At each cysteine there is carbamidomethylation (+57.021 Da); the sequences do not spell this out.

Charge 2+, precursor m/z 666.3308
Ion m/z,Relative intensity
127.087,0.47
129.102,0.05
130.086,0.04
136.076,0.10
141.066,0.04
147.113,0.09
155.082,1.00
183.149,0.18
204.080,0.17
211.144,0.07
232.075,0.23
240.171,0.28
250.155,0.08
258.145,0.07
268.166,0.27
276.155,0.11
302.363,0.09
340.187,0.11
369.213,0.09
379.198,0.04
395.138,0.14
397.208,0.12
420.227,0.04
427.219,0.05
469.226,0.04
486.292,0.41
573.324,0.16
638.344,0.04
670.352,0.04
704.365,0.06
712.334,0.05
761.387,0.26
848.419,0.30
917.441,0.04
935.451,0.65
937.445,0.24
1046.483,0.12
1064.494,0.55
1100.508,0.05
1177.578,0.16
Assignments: y1 at 147.113 | y2 at 276.155 | y4 at 486.292 | y5 at 573.324 | y6 at 704.365 | y7 at 761.387 | y8 at 848.419 | y9 at 935.451 | y10 at 1064.494 | y11 at 1177.578 | b2 at 155.082 | b3 at 268.166 | b4 at 397.208 | y1-18 at 129.102 | y1-17 at 130.086 | y2-18 at 258.145 | y9-18 at 917.441 | y10-18 at 1046.483 | b3-18 at 250.155 | b4-18 at 379.198 | a2 at 127.087 | a3 at 240.171 | a4 at 369.213 | internal PI-28 at 183.149 | internal PI at 211.144 | internal PIE at 340.187 | internal PIES at 427.219
Peptide call: GPIESSGMSPIEK 99%
Modified residues: none
Elemental formula: C56H94N14O21S
Mass error: +2.4 ppm
Precursor neutral mass: 1330.647 Da

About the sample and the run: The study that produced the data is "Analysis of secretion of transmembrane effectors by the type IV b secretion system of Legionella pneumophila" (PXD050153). Source organism: Legionella pneumophila. Protease for the digest: trypsin. Data were collected with HCD fragmentation on Q Exactive.